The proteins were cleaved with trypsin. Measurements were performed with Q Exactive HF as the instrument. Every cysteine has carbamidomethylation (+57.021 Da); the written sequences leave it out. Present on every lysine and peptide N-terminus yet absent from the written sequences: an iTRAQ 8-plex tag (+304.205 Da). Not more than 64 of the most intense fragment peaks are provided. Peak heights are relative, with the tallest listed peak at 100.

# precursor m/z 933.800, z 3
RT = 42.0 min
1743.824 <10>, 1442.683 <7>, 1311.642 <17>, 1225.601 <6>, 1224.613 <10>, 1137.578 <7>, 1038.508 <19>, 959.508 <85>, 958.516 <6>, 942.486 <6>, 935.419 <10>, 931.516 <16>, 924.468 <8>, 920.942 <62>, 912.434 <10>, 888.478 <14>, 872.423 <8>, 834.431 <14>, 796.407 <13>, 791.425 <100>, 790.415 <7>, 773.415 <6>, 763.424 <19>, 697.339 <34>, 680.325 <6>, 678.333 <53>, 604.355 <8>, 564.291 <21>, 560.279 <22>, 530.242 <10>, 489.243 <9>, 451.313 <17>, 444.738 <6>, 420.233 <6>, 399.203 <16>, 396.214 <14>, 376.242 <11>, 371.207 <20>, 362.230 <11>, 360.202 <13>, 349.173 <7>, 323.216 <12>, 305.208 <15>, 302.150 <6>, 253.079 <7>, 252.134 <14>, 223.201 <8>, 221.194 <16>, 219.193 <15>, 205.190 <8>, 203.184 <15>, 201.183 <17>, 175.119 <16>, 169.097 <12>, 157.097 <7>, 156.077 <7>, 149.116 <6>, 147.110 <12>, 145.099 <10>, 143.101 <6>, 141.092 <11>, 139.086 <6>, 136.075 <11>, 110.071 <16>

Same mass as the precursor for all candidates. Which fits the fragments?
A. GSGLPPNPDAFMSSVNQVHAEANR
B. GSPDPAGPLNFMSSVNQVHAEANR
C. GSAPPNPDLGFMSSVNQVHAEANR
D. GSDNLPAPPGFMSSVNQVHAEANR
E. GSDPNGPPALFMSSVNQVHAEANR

Answer: D, GSDNLPAPPGFMSSVNQVHAEANR.

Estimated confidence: 99%
Marked peaks:
- 175.119: y1+
- 360.202: y3+
- 489.243: y4+
- 560.279: y5+
- 697.339: y6+
- 349.173: y6++
- 796.407: y7+
- 924.468: y8+
- 1038.508: y9+
- 1137.578: y10+
- 1224.613: y11+
- 1311.642: y12+
- 1442.683: y13+
- 1743.824: y16+
- 872.423: y16++
- 920.942: y17++
- 362.230: b1+
- 564.291: b3+
- 678.333: b4+
- 791.425: b5+
- 888.478: b6+
- 959.508: b7+
- 912.434: y17-NH3++
- 773.415: b5-H2O+
- 942.486: b7-NH3+
- 763.424: a5+
- 931.516: a7+
- 169.097: int PA
- 252.134: int PPG
- 302.150: int PGF
- 399.203: int PPGF
- 530.242: int PPGFM
- 110.071: imm. H